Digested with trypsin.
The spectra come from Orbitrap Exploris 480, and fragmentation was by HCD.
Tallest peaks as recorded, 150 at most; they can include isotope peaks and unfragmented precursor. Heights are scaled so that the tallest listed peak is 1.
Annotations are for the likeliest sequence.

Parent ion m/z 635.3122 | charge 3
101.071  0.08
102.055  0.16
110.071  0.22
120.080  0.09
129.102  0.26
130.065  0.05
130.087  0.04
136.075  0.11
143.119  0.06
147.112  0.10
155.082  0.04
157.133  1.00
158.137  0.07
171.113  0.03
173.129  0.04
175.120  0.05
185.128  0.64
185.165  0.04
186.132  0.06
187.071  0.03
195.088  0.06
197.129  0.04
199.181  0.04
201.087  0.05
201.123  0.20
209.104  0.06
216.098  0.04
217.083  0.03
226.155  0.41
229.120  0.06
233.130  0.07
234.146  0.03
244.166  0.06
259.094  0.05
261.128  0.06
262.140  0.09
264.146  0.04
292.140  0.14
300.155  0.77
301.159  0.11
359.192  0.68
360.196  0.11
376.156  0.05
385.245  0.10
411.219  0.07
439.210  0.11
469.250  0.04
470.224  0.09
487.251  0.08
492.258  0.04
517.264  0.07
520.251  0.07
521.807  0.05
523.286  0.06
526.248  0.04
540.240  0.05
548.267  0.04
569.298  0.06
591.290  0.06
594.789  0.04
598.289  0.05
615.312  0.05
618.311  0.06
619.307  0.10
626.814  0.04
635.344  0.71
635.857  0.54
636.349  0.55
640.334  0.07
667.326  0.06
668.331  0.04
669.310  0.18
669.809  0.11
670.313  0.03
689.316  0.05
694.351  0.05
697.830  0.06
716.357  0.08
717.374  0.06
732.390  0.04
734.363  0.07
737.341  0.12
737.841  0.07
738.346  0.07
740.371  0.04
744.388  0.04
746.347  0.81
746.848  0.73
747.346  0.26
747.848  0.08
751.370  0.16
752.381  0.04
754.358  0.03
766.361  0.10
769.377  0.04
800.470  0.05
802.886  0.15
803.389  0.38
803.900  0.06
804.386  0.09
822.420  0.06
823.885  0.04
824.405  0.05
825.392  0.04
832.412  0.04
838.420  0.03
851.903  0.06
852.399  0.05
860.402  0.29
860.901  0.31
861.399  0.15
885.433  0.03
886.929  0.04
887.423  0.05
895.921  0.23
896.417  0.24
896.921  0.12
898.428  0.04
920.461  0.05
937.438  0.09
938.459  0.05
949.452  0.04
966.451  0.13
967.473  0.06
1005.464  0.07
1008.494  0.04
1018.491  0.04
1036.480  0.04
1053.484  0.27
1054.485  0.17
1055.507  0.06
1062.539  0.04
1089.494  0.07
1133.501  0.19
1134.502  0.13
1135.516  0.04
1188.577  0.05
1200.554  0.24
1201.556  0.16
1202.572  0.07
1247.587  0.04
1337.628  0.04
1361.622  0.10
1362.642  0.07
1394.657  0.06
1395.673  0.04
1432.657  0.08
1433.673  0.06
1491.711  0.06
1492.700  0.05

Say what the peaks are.
y2 262.14
y3 359.19
y4 487.25
y5 615.31
y6 716.36
y7 803.39
y8 966.45
y9 1053.48
y10 1200.55
y11^2 669.31
y13^2 746.35
y14^2 802.89
y15^2 860.40
y16^2 895.92
b2 185.13
b3 300.16
b11 1188.58
b11^2 594.79
y4-NH3 470.22
y5-NH3 598.29
y13-H2O^2 737.34
b9-H2O 920.46
a2 157.13
internal PG 155.08
internal AD 187.07
internal GH 195.09
internal DL-CO 201.12
internal PK 226.16
internal DL 229.12
internal PGH 292.14
internal PGHF 439.21
immonium Q 101.07
immonium H 110.07
immonium F 120.08
immonium Y 136.08
a2 isotope 158.14
b2 isotope 186.13
b3 isotope 301.16
y3 isotope 360.20
y11^2 isotope 669.81
y11^2 2nd isotope 670.31
y13-H2O^2 isotope 737.84
y13-H2O^2 2nd isotope 738.35
y13^2 isotope 746.85
y13^2 2nd isotope 747.35
y13^2 3rd isotope 747.85
y7 isotope 804.39
y15^2 isotope 860.90
y15^2 2nd isotope 861.40
y16^2 isotope 896.42
y16^2 2nd isotope 896.92
y9 isotope 1054.49
y10 isotope 1201.56

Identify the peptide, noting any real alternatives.
LADLPGHFSYSTQQPKD, near certain, 99%

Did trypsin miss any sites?
Missed cleavage count: 1; located after K16.

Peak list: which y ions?
y2, y3, y4, y5, y6, y7, y8, y9, y10, y11, y13, y14, y15 and y16.